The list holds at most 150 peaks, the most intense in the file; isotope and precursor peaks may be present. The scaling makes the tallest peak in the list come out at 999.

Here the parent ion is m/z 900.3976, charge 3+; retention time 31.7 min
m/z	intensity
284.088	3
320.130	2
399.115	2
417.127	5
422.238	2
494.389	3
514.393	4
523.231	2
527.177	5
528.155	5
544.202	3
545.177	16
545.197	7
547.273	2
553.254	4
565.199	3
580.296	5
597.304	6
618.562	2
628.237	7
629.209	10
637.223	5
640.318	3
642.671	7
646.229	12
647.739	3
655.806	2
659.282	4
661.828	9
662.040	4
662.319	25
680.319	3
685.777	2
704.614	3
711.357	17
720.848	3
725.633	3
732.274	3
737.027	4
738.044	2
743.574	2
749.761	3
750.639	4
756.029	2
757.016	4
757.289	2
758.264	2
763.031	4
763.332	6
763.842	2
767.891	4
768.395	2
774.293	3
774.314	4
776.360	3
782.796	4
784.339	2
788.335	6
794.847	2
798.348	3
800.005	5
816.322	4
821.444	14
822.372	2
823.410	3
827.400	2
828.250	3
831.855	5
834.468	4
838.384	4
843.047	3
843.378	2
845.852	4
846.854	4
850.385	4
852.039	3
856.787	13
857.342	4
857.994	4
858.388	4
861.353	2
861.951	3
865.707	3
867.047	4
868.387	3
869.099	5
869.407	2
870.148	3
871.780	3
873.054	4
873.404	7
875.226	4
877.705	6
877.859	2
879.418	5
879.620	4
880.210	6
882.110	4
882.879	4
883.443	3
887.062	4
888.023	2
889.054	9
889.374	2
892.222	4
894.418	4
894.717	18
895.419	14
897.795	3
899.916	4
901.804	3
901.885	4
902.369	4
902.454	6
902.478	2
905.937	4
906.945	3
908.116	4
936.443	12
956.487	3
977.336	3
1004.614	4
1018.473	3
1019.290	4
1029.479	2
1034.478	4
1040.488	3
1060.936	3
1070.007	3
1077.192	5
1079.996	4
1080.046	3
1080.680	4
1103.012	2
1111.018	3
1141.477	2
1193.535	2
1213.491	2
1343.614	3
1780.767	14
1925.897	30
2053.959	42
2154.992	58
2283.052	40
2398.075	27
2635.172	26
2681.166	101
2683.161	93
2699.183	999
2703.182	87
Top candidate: DGEDQTQDM[Oxidation]ELVETRPSGDGTFQK
Assignment confidence: 0.90
Modified residues: oxidation on M9; Chemical formula: C109H171N31O47S; Monoisotopic mass: 2698.1664 Da; Intensity explained: 63%; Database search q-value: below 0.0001; Precursor neutral mass: 2698.171 Da; Order not shown by the fragments: D1-G2, M9-E10, T14-R15, P16-T21, F22-K24
Explained peaks:
- p, 2699.18
- y19, 2154.99
- y18, 2053.96
- y20, 2283.05
- y17, 1925.90
- y21, 2398.08
- p-NH3(3+), 894.72
- y13(2+), 711.36
- b5, 545.18
- b6, 646.23
- y9, 936.44
- b6-NH3, 629.21
- y12(2+), 661.83
- y11(2+), 597.30
- b5-NH3, 528.16
- b5-H2O, 527.18
- b4, 417.13
- y16(2+), 905.94
- y14(2+), 767.89
- b3-H2O, 284.09
- y18-H2O(2+), 1018.47
- y22(3+), 843.05
- b7, 774.29
- y15-H2O(2+), 823.41
- y22(3+) 13C, 843.38
- b4-H2O, 399.12
- y14(2+) 13C, 768.40
- y8-NH3, 822.37
- y3, 422.24

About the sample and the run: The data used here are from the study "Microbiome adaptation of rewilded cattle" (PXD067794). Species of origin: Bos taurus. Experimental condition: material: feces; setting: rewilded free-ranging herd, forest and coastal foraging; extract: microbial cell protein, in-gel tryptic digest. The digestion used trypsin. Data acquired on timsTOF Pro.